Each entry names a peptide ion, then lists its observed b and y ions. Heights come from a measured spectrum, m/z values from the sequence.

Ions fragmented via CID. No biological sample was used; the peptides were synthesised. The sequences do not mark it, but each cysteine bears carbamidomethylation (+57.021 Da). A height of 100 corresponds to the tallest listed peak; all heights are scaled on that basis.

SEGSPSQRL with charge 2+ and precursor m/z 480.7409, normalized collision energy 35
217.082 29 b2
274.103 5 b3
288.203 8 y2
300.677 10 y5^2+
344.193 4 y6^2+
361.135 40 b4
372.704 6 y7^2+
415.194 14 b8^2+
416.262 6 y3
437.225 1 y8^2+
458.188 3 b5
503.294 3 y4
600.346 100 y5
673.279 3 b7
687.378 7 y6
744.400 58 y7

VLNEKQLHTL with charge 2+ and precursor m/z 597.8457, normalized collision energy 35
213.160 9 b2
233.150 12 y2
306.179 1 y5^2+
327.203 4 b3
370.208 19 y3
413.245 1 b7^2+
434.748 2 y7^2+
456.245 13 b4
481.775 60 b8^2+
483.293 45 y4
491.769 51 y8^2+
532.298 100 b9^2+
548.311 17 y9^2+
584.340 8 b5
611.351 8 y5
712.399 6 b6
739.446 15 y6
825.483 24 b7
868.489 7 y7
962.542 28 b8
982.532 26 y8

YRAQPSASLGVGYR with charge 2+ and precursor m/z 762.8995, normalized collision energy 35
320.172 11 b2
338.182 2 y2
391.209 10 b3
395.204 6 y3
411.727 1 y8^2+
431.214 3 b8^2+
494.272 3 y4
503.769 3 y10^2+
516.267 4 b10^2+
519.267 14 b4
551.294 10 y5
565.801 2 b11^2+
567.799 2 y11^2+
594.312 6 b12^2+
603.317 3 y12^2+
616.320 5 b5
664.378 13 y6
675.844 13 b13^2+
681.368 16 y13^2+
703.352 27 b6
751.410 23 y7
774.389 4 b7
822.447 8 y8
861.421 5 b8
909.479 6 y9
974.505 10 b9
1006.532 100 y10
1031.527 14 b10
1130.595 18 b11
1134.590 11 y11
1187.617 13 b12
1205.627 37 y12
1350.680 14 b13

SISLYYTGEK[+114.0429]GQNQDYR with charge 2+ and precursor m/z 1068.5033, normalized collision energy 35
338.182 33 y2
401.239 2 b4
453.209 9 y3
561.768 2 y8^2+
564.303 5 b5
581.268 9 y4
628.812 3 b10^2+
654.800 2 y10^2+
695.311 31 y5
705.324 7 y11^2+
727.366 3 b6
778.373 7 b13^2+
786.856 10 y12^2+
823.369 12 y6
828.414 3 b7
868.387 30 y13^2+
880.391 100 y7
885.435 1 b8
924.929 6 y14^2+
968.445 22 y15^2+
1014.478 4 b9
1024.987 2 y16^2+
1122.529 45 y8
1251.571 15 y9
1256.616 20 b10
1308.593 78 y10
1313.637 3 b11
1409.640 73 y11
1441.696 8 b12
1555.739 13 b13
1572.704 49 y12
1683.797 5 b14
1735.767 12 y13
1798.824 18 b15
1961.888 4 b16

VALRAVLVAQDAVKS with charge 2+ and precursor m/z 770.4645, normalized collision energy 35
234.145 5 y2
284.197 1 b3
333.213 3 y3
404.250 9 y4
411.782 2 b8^2+
440.298 5 b4
447.300 2 b9^2+
465.766 1 y9^2+
511.335 7 b5
519.277 8 y5
550.819 2 y11^2+
568.843 22 b11^2+
604.362 13 b12^2+
610.404 19 b6
628.870 1 y12^2+
647.336 7 y6
653.896 4 b13^2+
685.412 4 y13^2+
717.943 19 b14^2+
718.373 31 y7
720.930 2 y14^2+
723.488 28 b7
817.441 6 y8
822.556 77 b8
893.593 27 b9
930.525 7 y9
1021.652 16 b10
1029.594 2 y10
1100.631 3 y11
1136.679 38 b11
1207.716 36 b12
1306.784 100 b13

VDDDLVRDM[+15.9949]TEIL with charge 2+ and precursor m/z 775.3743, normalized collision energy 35
245.186 4 y2
330.130 1 b3
445.157 2 b4
475.276 2 y4
558.241 5 b5
588.764 3 b10^2+
610.813 3 y10^2+
622.312 3 y5
653.285 57 b11^2+
657.309 8 b6
668.327 3 y11^2+
709.827 100 b12^2+
725.840 3 y12^2+
737.339 4 y6
813.410 11 b7
893.440 16 y7
928.437 4 b8
992.508 7 y8
1075.472 8 b9
1105.592 2 y9
1176.520 7 b10
1220.619 1 y10
1305.563 28 b11
1418.647 1 b12

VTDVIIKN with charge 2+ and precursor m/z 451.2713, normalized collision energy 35
133.061 17 y1
201.123 54 b2
261.156 38 y2
316.150 17 b3
374.240 54 y3
385.245 17 b7^2+
401.737 17 y7^2+
415.219 38 b4
487.324 58 y4
528.303 38 b5
586.392 17 y5
641.387 71 b6
701.419 100 y6
769.482 62 b7
802.467 12 y7

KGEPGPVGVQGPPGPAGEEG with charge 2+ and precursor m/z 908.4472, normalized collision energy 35
315.166 14 b3
412.219 1 b4
462.183 2 y5
469.241 4 b5
559.236 24 y6
566.293 1 b6
616.257 7 y7
629.333 2 b14^2+
665.362 45 b7
677.859 2 b15^2+
713.310 62 y8
722.383 9 b8
741.889 17 b17^2+
806.410 90 b18^2+
810.363 99 y9
821.452 68 b9
867.384 98 y10
870.931 100 b19^2+
949.510 94 b10
995.443 35 y11
1006.532 89 b11
1094.511 5 y12
1103.584 26 b12
1151.533 38 y13
1200.637 7 b13
1257.659 38 b14
1347.654 7 y15
1404.675 2 y16
1425.749 7 b16
1482.770 3 b17
1501.728 47 y17
1630.771 2 y18

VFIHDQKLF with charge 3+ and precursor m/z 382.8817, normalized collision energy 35
166.086 2 y1
247.144 10 b2
394.208 5 y6^2+
450.751 100 y7^2+
491.279 2 b8^2+
524.285 82 y8^2+
535.324 1 y4
650.351 2 y5

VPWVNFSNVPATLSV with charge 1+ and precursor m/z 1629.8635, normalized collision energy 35
482.276 1 b4
587.340 4 y6
686.408 1 y7
743.388 7 b6
800.451 2 y8
830.420 3 b7
944.462 36 b8
1034.552 3 y10
1043.531 100 b9
1148.595 1 y11
1211.621 4 b11
1312.668 13 b12
1425.753 38 b13
1512.785 2 b14
1530.795 5 y14

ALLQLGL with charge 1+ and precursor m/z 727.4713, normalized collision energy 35
298.213 12 b3
302.207 1 y3
426.271 29 b4
430.266 16 y4
539.355 100 b5
543.350 15 y5
596.377 54 b6

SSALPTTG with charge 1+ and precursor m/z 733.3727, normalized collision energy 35
359.193 3 b4
375.187 100 y4
456.245 2 b5
488.271 7 y5
557.293 6 b6
559.309 3 y6
658.341 27 b7

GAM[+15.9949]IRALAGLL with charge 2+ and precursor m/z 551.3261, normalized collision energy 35
245.186 3 y2
276.101 1 b3
302.207 7 y3
373.245 10 y4
429.237 11 b9^2+
486.329 100 y5
487.297 4 y9^2+
522.815 6 y10^2+
545.286 3 b5
616.324 2 b6
713.467 5 y7
729.408 21 b7
800.445 27 b8
826.551 1 y8
857.466 13 b9
970.550 5 b10